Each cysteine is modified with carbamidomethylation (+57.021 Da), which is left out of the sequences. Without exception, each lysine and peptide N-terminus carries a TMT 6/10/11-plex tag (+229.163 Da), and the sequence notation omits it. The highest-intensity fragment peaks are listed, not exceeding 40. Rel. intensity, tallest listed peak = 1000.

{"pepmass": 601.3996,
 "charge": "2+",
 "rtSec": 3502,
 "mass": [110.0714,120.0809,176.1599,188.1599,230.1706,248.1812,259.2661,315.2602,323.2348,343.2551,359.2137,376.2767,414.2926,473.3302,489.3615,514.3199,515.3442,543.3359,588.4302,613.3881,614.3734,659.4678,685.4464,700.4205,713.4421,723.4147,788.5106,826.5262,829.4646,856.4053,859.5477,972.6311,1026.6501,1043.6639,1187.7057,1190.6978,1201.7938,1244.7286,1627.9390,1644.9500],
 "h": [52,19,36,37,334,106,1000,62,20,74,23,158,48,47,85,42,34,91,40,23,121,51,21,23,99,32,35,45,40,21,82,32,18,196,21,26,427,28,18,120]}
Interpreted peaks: whole tag at 230.1706 | a1 at 315.2602 | b1 at 343.2551 | y1 at 376.2767 | b2 at 414.2926 | y2 at 489.3615 | a3 at 515.3442 | b3 at 543.3359 | y3 at 588.4302 | b4 at 614.3734 | y4 at 659.4678 | a5 at 685.4464 | b5 at 713.4421 | y5 at 788.5106 | b6 at 826.5262 | y6 at 859.5477 | p at 1201.7938
Sequences that fit:
#1 LAEAVLK - 90%
#2 LAEAVIK - 5%
The sequence fits with Ile and with Leu.
Modified residues: only the fixed ones; Chemical formula: C50[13C]8H102N10[15N]2O14; Matched intensity: 48%; Bond coverage: 6 of 6; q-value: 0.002; Observed mass: 1200.785 Da

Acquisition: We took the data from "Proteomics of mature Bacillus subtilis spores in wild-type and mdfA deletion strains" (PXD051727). The material is from Bacillus subtilis PY79. Experimental condition: strain: PY79; material: mature spores; extract: high pH reversed-phase peptide fraction; fraction: 5. Protein digestion was performed with trypsin. Run on Orbitrap Fusion.